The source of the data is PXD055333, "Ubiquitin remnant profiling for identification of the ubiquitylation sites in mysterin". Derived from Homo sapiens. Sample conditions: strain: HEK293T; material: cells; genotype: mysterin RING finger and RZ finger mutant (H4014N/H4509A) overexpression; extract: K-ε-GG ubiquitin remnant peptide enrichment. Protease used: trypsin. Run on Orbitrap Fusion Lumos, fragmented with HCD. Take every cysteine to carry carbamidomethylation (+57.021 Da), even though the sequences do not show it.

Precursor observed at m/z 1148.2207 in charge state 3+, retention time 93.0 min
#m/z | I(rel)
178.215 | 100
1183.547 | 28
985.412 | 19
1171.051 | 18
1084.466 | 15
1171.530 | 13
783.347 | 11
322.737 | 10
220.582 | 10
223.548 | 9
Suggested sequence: IGLIQFCLSAPK[GG]TDMDNQIVVSDYAQMDR - tentative
Labelled peaks: 783.347 y(6), 985.412 y(8), 1084.466 y(9), 1183.547 y(10)